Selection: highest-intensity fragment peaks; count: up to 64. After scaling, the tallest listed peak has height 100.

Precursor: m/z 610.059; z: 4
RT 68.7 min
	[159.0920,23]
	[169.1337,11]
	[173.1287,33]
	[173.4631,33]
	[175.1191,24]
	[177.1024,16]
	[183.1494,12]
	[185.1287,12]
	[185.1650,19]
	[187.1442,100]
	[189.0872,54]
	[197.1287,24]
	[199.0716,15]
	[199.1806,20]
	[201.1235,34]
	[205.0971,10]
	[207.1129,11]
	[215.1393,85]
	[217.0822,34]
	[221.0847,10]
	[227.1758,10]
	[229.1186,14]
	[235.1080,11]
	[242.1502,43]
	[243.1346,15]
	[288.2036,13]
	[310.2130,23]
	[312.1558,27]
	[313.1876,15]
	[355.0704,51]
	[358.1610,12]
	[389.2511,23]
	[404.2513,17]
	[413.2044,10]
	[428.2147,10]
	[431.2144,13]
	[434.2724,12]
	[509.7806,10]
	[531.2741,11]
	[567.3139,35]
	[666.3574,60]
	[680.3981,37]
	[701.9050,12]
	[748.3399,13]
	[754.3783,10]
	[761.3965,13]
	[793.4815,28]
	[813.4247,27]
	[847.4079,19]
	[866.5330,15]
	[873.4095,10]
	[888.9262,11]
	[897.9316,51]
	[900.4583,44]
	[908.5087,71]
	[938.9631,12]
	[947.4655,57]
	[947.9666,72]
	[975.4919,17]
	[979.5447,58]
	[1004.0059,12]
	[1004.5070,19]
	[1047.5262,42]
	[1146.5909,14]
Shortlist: {"DTLTIVTADHSHVFSFGGYTLR": 0.99}
Modified residues: none | Intensity explained: 39% | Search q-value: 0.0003
Fragment assignments: y1 at 175.1191; y2 at 288.2036; y3 at 389.2511; y6 at 666.3574; y7 at 813.4247; y8 at 900.4583; y9 at 1047.5262; y10 at 1146.5909; y13^2 at 754.3783; y15^2 at 847.4079; y16^2 at 897.9316; y17^2 at 947.4655; y18^2 at 1004.0059; b2 at 217.0822; b4 at 431.2144; y16-H2O^2 at 888.9262; b2-H2O at 199.0716; b3-H2O at 312.1558; b4-H2O at 413.2044; a2 at 189.0872; y17^2+i at 947.9666; y18^2+i at 1004.5070

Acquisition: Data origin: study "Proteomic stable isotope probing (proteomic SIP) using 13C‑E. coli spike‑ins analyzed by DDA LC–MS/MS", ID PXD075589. Proteins were cut into peptides with trypsin. Data were collected with HCD fragmentation on Orbitrap Fusion.